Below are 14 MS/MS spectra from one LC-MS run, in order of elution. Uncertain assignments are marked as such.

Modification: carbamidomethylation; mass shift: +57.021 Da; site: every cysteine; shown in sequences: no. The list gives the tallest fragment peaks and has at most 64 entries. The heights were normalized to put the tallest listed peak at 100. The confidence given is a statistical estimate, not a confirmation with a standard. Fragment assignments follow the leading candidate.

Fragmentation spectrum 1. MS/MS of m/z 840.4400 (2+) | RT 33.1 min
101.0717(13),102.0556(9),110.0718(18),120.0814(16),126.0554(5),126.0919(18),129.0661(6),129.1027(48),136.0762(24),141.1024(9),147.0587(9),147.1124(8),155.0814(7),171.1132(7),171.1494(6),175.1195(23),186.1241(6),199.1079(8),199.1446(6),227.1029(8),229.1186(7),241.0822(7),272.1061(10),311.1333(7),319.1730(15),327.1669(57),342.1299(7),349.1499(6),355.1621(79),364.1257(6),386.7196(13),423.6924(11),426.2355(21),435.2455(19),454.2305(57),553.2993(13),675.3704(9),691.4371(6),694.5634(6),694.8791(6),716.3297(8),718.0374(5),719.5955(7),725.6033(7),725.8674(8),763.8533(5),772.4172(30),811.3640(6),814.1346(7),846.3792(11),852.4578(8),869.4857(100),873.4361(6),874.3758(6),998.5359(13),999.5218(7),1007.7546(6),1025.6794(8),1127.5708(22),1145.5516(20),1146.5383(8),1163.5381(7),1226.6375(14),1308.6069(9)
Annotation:
175.1195	y1
869.4857	y8
435.2455	y8^2
998.5359	y9
1127.5708	y10
1226.6375	y11
355.1621	b4
454.2305	b5
553.2993	b6
852.4578	y8-NH3
327.1669	a4
426.2355	a5
171.1494	internal VV-CO
199.1079	internal EP-CO
199.1446	internal VV
227.1029	internal EP
229.1186	internal VE
101.0717	imm(Q)
102.0556	imm(E)
Best candidate: (-17.03)-QSGVVVEEPPPSKTSR
Conf.: 90%
Species: Homo sapiens

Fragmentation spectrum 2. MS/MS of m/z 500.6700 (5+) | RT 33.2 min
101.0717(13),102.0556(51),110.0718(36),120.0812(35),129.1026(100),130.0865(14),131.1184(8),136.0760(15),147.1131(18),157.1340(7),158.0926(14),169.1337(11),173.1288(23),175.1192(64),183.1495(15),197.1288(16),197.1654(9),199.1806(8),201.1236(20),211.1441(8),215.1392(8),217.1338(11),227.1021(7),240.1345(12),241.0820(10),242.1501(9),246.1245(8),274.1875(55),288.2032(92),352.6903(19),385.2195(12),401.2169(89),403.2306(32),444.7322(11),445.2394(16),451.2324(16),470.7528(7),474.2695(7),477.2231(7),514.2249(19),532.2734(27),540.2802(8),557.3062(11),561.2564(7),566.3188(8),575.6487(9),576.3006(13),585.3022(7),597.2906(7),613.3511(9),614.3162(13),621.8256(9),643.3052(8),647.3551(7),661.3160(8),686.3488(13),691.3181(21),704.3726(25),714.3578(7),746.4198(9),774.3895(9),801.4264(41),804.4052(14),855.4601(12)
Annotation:
175.1192	y1
274.1875	y2
403.2306	y3
532.2734	y4
661.3160	y5
614.3162	b5
855.4601	b7
575.6487	b15^3
158.0926	y1-NH3
385.2195	y3-H2O
643.3052	y5-H2O
585.3022	y10-H2O^2
597.2906	b5-NH3
101.0717	imm(Q)
102.0556	imm(E)
Best candidate: KLQEDLQKEKADRAALEEEVR at M+1
Conf.: 90%
Species: Homo sapiens

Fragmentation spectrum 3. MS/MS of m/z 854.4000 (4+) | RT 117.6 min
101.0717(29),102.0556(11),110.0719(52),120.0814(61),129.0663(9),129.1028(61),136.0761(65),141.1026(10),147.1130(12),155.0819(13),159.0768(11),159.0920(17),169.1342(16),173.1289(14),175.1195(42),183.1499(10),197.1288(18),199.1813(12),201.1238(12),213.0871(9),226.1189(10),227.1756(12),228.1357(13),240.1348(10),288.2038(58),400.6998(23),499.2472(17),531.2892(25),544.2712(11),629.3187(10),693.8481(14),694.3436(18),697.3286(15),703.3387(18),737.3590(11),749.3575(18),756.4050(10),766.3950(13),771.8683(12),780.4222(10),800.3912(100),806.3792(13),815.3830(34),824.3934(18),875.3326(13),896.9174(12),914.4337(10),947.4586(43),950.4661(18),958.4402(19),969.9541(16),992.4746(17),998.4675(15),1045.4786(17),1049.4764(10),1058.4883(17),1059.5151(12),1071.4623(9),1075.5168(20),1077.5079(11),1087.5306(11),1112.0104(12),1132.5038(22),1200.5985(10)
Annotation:
175.1195	y1
288.2038	y2
531.2892	y4
703.3387	y6
800.3912	y7
400.6998	y7^2
947.4586	y8
1075.5168	y9
950.4661	b9
1087.5306	b10
544.2712	b10^2
629.3187	b12^2
693.8481	b13^2
737.3590	b14^2
824.3934	b16^2
969.9541	b18^2
998.4675	b19^2
1077.5079	b21^2
1058.4883	y9-NH3
771.8683	b15-H2O^2
815.3830	b16-H2O^2
896.9174	b17-H2O^2
1112.0104	b22-H2O^2
155.0819	internal PG
159.0768	internal GT
173.1289	internal SL-CO
201.1238	internal SL
228.1357	internal VQ
101.0717	imm(Q)
102.0556	imm(E)
110.0719	imm(H)
120.0814	imm(F)
136.0761	imm(Y)
694.3436	b13^2 isotope
Best candidate: NRTFSGSLSHLGESSSYQGTGSVQFPGDQDLR
Conf.: 90%
Species: Homo sapiens

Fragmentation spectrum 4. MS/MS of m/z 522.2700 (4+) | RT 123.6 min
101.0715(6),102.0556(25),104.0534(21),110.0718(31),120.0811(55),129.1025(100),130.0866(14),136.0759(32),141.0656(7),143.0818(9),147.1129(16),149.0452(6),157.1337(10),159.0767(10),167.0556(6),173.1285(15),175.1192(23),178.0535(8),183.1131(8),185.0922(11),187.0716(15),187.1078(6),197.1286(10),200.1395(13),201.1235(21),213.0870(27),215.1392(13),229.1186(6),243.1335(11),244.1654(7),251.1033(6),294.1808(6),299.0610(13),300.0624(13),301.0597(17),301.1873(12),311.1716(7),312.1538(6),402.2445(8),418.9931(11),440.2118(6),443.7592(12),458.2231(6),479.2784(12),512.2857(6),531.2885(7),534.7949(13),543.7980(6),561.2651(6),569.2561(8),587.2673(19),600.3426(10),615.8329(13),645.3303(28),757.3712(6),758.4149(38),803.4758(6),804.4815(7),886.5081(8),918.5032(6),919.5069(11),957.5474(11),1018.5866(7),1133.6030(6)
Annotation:
175.1192	y1
402.2445	y3
531.2885	y4
645.3303	y5
758.4149	y6
886.5081	y7
443.7592	y7^2
957.5474	y8
479.2784	y8^2
543.7980	y9^2
600.3426	y10^2
200.1395	b2
458.2231	b4
587.2673	b5
757.3712	b7
534.7949	y9-H2O^2
183.1131	b2-NH3
311.1716	b3-H2O
312.1538	b3-NH3
440.2118	b4-H2O
569.2561	b5-H2O
301.1873	a3
102.0556	imm(E)
Best candidate: KAEEELGELEAKLNENLR at M+1
Conf.: 90%
Species: Homo sapiens

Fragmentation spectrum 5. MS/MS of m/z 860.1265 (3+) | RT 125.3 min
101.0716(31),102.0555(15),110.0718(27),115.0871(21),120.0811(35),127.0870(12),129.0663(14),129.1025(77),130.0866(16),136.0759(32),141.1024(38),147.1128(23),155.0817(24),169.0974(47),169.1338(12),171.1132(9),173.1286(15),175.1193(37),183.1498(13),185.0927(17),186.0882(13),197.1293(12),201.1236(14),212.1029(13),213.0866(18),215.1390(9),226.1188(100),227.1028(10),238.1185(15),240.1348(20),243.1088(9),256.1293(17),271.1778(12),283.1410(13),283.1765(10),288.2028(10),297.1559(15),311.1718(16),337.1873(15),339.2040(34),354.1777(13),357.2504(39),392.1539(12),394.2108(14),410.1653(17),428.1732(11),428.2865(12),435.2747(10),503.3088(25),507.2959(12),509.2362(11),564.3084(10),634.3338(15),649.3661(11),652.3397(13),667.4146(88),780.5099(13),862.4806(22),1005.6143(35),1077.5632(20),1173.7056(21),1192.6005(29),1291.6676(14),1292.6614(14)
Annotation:
147.1128	y1
357.2504	y3
428.2865	y4
667.4146	y7
780.5099	y8
1005.6143	y10
503.3088	y10^2
1173.7056	y12
129.0663	b2
186.0882	b3
652.3397	b8
129.1025	y1-H2O
130.0866	y1-NH3
634.3338	b8-H2O
101.0716	a2
238.1185	internal ASP-H2O
240.1348	internal APA
256.1293	internal ASP
283.1410	internal GPQ
297.1559	internal PQA
311.1718	internal PAAA
337.1873	internal PAPA
339.2040	internal PQI
354.1777	internal GPQA
394.2108	internal PQAP
507.2959	internal PAPQI
509.2362	internal PQAPD
Best candidate: GAGLGPQAPDSQASPAPAPQIPAAAPLK
Conf.: 90%
Species: Homo sapiens

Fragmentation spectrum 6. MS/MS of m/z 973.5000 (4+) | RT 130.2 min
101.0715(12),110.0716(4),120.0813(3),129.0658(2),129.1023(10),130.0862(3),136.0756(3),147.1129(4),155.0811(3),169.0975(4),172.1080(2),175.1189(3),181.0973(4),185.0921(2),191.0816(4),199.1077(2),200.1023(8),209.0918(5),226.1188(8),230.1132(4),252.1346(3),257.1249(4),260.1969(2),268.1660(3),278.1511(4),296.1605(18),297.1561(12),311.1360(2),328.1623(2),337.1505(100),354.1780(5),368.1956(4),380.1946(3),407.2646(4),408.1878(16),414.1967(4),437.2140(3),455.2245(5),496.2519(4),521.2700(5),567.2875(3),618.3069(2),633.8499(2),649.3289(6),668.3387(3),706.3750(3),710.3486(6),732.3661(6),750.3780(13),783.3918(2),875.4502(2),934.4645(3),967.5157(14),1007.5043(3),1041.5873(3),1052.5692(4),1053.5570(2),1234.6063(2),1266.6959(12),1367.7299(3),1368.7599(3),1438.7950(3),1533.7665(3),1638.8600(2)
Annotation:
147.1129	y1
260.1969	y2
407.2646	y3
1041.5873	y8
1266.6959	y10
633.8499	y10^2
967.5157	y17^2
1052.5692	y19^2
226.1188	b2
354.1780	b3
129.1023	y1-H2O
130.0862	y1-NH3
209.0918	b2-NH3
337.1505	b3-NH3
408.1878	b4-NH3
101.0715	a1
169.0975	internal AP
172.1080	internal QA-CO
181.0973	internal PT-H2O
185.0921	internal PS
199.1077	internal PT
200.1023	internal QA
230.1132	internal TQ
257.1249	internal QQ
268.1660	internal GLP
278.1511	internal PPT-H2O
296.1605	internal PPT
297.1561	internal PQA
328.1623	internal QAQ
368.1956	internal PAQA
414.1967	internal PSTQ
496.2519	internal PAQAQ
521.2700	internal PPTPQ
567.2875	internal PAQAQA
110.0716	imm(H)
120.0813	imm(F)
Best candidate: QPQAPPTPQQ(+0.98)TPSTQAQGLPAQAQATPQHQQQLFLK
Conf.: 20%
Runners-up: QPQAPPTPQ(+0.98)QTPSTQAQGLPAQAQATPQHQQQLFLK (prob. 20%); QPQAPPTPQQTPSTQAQ(+0.98)GLPAQAQATPQHQQQLFLK (prob. 20%); QPQAPPTPQQTPSTQ(+0.98)AQGLPAQAQATPQHQQQLFLK (prob. 20%)
These differ only in where the modification sits.

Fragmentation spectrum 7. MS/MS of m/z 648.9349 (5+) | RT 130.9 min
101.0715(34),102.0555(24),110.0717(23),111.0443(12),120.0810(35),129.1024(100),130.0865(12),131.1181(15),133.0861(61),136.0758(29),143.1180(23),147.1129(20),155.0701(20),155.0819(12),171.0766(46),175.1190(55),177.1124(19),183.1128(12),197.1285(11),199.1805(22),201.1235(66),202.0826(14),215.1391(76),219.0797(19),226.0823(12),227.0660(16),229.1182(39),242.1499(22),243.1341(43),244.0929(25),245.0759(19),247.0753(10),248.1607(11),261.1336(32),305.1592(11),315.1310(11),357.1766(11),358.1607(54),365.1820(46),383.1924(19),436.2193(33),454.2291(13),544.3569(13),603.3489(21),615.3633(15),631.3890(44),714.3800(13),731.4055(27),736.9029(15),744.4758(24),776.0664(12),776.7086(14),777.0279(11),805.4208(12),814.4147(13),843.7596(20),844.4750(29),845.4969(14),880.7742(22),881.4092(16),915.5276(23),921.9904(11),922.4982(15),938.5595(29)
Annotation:
175.1190	y1
544.3569	y5
631.3890	y6
744.4758	y7
938.5595	y9
615.3633	y11^2
736.9029	y13^2
921.9904	y16^2
805.4208	y21^3
843.7596	y22^3
243.1341	b2
358.1607	b3
215.1391	a2
242.1499	internal GLA
315.1310	internal QDA
357.1766	internal LQD
101.0715	imm(Q)
102.0555	imm(E)
110.0717	imm(H)
136.0758	imm(Y)
922.4982	y16^2 isotope
Best candidate: LEDLLQDAQDEKEQLNEYKGHLSGLAKR
Conf.: 90%
Species: Homo sapiens

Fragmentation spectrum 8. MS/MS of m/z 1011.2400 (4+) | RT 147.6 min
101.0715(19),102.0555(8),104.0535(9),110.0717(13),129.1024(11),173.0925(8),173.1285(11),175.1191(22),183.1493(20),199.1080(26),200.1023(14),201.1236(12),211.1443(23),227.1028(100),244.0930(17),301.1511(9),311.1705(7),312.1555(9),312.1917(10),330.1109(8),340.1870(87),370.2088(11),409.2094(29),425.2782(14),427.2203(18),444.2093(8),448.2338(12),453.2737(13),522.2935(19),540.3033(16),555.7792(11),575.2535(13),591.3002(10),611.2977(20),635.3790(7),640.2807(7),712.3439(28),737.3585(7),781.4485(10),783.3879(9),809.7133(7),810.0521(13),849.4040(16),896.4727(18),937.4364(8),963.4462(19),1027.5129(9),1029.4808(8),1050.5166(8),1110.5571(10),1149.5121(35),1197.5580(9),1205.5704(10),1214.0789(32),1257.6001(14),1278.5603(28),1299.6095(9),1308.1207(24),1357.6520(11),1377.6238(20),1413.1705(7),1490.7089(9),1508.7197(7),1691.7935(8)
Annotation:
175.1191	y1
448.2338	y3
611.2977	y4
712.3439	y5
849.4040	y6
963.4462	y7
1149.5121	y9
575.2535	y9^2
1278.5603	y10
1377.6238	y11
1490.7089	y12
1029.4808	y17^2
1214.0789	y21^2
809.7133	y21^3
1257.6001	y22^2
1308.1207	y23^2
1357.6520	y24^2
211.1443	b2
340.1870	b3
453.2737	b4
540.3033	b5
781.4485	b7
896.4727	b8
1027.5129	b9
1205.5704	y21-NH3^2
1299.6095	y23-NH3^2
1413.1705	y25-NH3^2
522.2935	b5-H2O
635.3790	b6-H2O
183.1493	a2
312.1917	a3
425.2782	a4
173.0925	internal TA
173.1285	internal IS-CO
199.1080	internal PE-CO
200.1023	internal AQ
201.1236	internal IS
227.1028	internal PE
244.0930	internal QD
301.1511	internal TAQ
370.2088	internal PSGK
427.2203	internal PEIS
444.2093	internal SIQD
101.0715	imm(Q)
102.0555	imm(E)
104.0535	imm(M)
110.0717	imm(H)
810.0521	y21^3 isotope
Best candidate: IPEISIQDMTAQVTSPSGKTHEAEIVEGENHTYCIR at M+1
Conf.: 90%
Species: Homo sapiens

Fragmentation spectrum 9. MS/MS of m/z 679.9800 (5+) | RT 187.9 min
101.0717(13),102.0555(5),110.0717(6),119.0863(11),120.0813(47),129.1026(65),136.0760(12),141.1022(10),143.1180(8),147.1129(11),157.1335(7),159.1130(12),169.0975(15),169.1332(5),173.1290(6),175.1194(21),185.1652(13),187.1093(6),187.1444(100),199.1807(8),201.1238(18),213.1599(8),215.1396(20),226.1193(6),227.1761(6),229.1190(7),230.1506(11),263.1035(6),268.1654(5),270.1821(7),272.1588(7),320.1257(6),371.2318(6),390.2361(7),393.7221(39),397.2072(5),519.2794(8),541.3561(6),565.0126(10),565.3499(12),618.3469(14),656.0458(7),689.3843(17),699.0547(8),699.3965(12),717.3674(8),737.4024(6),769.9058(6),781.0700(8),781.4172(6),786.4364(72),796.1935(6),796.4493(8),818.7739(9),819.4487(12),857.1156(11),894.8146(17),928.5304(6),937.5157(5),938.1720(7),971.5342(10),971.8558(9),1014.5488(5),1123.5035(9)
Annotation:
175.1194	y1
541.3561	y4
565.0126	y14^3
656.0458	y17^3
699.0547	y18^3
737.4024	y19^3
781.0700	y20^3
818.7739	y21^3
857.1156	y22^3
894.8146	y23^3
937.5157	y24^3
215.1396	b2
272.1588	b3
371.2318	b4
187.1444	a2
270.1821	internal IGV
102.0555	imm(E)
565.3499	y14^3 isotope
Best candidate: TIGVITKLDLMDEGTDARDVLENKLLPLRR at M+1
Conf.: 80%
Runners-up: TIGVITKLDLMDEGTDARDVLEN(+0.98)KLLPLRR (prob. 10%)
The extra dalton could be deamidation or an isotope peak.

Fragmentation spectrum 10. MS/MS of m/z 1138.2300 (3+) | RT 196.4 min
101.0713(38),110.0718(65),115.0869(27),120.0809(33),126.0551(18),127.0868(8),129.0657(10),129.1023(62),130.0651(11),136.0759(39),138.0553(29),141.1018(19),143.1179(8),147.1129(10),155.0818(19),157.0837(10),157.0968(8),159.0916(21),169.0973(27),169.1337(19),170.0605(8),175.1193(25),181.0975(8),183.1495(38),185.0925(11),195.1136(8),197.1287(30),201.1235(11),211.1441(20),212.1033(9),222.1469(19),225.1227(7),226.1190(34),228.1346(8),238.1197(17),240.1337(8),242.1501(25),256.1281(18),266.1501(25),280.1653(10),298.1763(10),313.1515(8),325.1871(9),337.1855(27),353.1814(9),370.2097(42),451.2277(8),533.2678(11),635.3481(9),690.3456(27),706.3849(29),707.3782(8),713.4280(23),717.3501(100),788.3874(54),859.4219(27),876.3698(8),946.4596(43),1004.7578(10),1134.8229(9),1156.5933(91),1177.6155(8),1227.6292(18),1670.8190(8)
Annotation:
175.1193	y1
533.2678	y5
717.3501	y7
788.3874	y8
859.4219	y9
946.4596	y10
1156.5933	y12
1227.6292	y13
242.1501	b2
370.2097	b3
635.3481	b6
706.3849	b7
225.1227	b2-NH3
353.1814	b3-NH3
101.0713	a1
141.1018	internal PA-CO
157.0968	internal PS-CO
169.0973	internal PA
183.1495	internal PL-CO
185.0925	internal PS
195.1136	internal PP
201.1235	internal LS
211.1441	internal PL
226.1190	internal QP
238.1197	internal APS-H2O
240.1337	internal PAA
256.1281	internal APS
266.1501	internal PPA
280.1653	internal PLS-H2O
298.1763	internal PLS
313.1515	internal SPQ
337.1855	internal PPAA
120.0809	imm(F)
136.0759	imm(Y)
159.0916	imm(W)
Best candidate: QLQPPAAPSPQSYGSPASWSFAPLSAAPSPSSSR at M+1
Conf.: 90%
Species: Homo sapiens

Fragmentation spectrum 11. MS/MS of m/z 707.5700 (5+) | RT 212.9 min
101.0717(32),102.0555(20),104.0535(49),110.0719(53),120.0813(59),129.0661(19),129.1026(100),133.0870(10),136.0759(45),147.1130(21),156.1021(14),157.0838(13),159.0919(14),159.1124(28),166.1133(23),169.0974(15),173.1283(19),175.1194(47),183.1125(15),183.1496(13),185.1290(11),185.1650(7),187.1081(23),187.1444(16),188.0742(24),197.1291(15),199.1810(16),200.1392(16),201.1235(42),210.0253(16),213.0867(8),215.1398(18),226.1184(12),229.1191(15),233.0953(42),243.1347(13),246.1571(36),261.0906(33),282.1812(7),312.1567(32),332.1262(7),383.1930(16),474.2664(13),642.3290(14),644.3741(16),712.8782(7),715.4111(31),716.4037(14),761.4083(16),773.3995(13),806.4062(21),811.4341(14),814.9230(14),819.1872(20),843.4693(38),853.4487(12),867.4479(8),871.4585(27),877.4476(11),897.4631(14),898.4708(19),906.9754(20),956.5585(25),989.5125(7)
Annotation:
175.1194	y1
246.1571	y2
474.2664	y4
644.3741	y6
715.4111	y7
843.4693	y8
956.5585	y9
811.4341	y15^2
989.5125	y18^2
261.0906	b2
332.1262	b3
897.4631	b24^3
233.0953	a2
101.0717	imm(Q)
102.0555	imm(E)
104.0535	imm(M)
110.0719	imm(H)
Best candidate: MEAQGERELLQAAKENLTAQVEHLQAAVVEAR at M+1
Conf.: 90%
Species: Homo sapiens

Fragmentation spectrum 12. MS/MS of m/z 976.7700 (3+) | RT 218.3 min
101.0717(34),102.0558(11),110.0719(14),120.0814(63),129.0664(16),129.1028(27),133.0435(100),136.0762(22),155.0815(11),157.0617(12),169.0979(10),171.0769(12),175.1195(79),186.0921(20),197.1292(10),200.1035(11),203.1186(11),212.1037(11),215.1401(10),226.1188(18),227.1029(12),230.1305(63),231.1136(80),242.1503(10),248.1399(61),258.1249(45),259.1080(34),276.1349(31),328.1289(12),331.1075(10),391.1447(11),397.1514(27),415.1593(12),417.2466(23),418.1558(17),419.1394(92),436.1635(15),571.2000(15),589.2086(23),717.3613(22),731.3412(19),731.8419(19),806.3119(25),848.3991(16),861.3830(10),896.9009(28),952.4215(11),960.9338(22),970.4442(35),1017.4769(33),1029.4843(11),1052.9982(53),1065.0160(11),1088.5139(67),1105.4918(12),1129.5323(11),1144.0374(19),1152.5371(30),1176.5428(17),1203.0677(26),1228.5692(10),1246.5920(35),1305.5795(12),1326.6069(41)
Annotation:
175.1195	y1
417.2466	y3
717.3613	y6
848.3991	y7
1105.4918	y9
1176.5428	y10
1305.5795	y11
731.3412	y12^2
861.3830	y14^2
896.9009	y15^2
960.9338	y16^2
1017.4769	y17^2
1052.9982	y18^2
1088.5139	y19^2
1152.5371	y20^2
1203.0677	y21^2
1246.5920	y22^2
1326.6069	y23^2
276.1349	b2
436.1635	b3
952.4215	y16-NH3^2
1144.0374	y20-NH3^2
258.1249	b2-H2O
259.1080	b2-NH3
418.1558	b3-H2O
419.1394	b3-NH3
806.3119	b7-NH3
101.0717	a1
248.1399	a2
970.4442	prec-H2O^3
200.1035	internal QA
242.1503	internal LQ
102.0558	imm(E)
120.0814	imm(F)
133.0435	imm(C(cam))
731.8419	y12^2 isotope
Best candidate: QFCSTQAALQAMEREAEQMGNELER at M+1
Conf.: 85%
Species: Homo sapiens

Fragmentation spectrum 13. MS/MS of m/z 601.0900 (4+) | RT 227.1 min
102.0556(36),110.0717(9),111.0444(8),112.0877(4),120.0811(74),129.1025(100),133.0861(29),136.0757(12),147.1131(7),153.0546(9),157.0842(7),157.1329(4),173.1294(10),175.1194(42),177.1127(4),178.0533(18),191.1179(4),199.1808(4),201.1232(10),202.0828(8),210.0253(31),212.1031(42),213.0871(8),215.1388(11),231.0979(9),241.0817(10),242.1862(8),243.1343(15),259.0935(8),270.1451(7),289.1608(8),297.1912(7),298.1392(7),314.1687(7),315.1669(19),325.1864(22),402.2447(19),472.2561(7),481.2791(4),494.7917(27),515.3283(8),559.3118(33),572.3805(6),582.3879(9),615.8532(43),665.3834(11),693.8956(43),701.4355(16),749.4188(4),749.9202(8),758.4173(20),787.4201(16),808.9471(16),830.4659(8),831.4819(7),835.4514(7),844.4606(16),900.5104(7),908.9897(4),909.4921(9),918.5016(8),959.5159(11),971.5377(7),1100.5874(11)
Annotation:
175.1194	y1
494.7917	y8^2
559.3118	y9^2
615.8532	y10^2
665.3834	y11^2
693.8956	y12^2
758.4173	y13^2
808.9471	y14^2
844.4606	y15^2
242.1862	b2
787.4201	y6-NH3
900.5104	y7-NH3
971.5377	y8-NH3
1100.5874	y9-NH3
749.4188	y13-H2O^2
835.4514	y15-H2O^2
908.9897	y16-H2O^2
909.4921	y16-NH3^2
173.1294	internal SL-CO
201.1232	internal SL
212.1031	internal PN
213.0871	internal TE-H2O
215.1388	internal IE-CO
231.0979	internal TE
243.1343	internal IE
314.1687	internal IEA
325.1864	internal PNI
472.2561	internal PNIF
102.0556	imm(E)
112.0877	imm(R-NH3)
120.0811	imm(F)
749.9202	y13-H2O^2 isotope
Best candidate: IKPNIFATEGVIEALCSLLRR at M+1
Conf.: 60%
Runners-up: IKPN(+0.98)IFATEGVIEALCSLLRR (prob. 30%)
The extra dalton could be deamidation or an isotope peak.
Species: Homo sapiens

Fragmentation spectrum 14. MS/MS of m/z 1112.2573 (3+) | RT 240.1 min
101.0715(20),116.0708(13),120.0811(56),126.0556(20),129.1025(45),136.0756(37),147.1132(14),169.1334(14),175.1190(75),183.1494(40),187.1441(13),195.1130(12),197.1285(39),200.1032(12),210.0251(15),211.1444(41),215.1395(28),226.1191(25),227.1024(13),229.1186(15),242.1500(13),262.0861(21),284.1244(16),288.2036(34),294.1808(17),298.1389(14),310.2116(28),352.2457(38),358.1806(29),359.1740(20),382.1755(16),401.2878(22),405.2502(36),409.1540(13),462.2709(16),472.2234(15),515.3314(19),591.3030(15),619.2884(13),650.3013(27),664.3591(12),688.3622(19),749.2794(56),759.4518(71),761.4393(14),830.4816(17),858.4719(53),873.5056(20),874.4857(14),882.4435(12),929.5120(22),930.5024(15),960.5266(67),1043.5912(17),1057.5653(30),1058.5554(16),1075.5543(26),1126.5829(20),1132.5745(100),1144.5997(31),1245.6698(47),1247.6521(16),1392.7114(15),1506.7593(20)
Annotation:
175.1190	y1
288.2036	y2
401.2878	y3
515.3314	y4
759.4518	y6
960.5266	y8
1075.5543	y9
1132.5745	y10
1245.6698	y11
1506.7593	y13
215.1395	b2
197.1285	b2-H2O
310.2116	b3-H2O
187.1441	a2
183.1494	internal IP-CO
195.1130	internal PP
200.1032	internal AQ
211.1444	internal IP
227.1024	internal PE
242.1500	internal AVA
262.0861	internal M(+15.99)N
284.1244	internal GPE
298.1389	internal PEA
358.1806	internal PLM(+15.99)
359.1740	internal NPF
405.2502	internal IPPP
409.1540	internal M(+15.99)NF
462.2709	internal PPPLG
472.2234	internal PLM(+15.99)N
619.2884	internal PLM(+15.99)NF
101.0715	imm(Q)
120.0811	imm(F)
Best candidate: LTIPPPLGPEAVAQSPLM(+15.99)NFLGDSNPFNLLR
Conf.: 90%
Species: Homo sapiens

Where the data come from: Taxonomy: Homo sapiens. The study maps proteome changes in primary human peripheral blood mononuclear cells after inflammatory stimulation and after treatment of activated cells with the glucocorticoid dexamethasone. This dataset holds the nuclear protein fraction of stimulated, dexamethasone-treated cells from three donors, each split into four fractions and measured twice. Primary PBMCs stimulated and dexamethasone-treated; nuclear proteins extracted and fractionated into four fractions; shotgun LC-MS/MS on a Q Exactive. Experimental condition: material: peripheral blood mononuclear cells; treatment: inflammatory stimulation plus dexamethasone; extract: nuclear proteins; method: Q Exactive LC-MS/MS. Digestion was done with trypsin. Acquired with HCD fragmentation.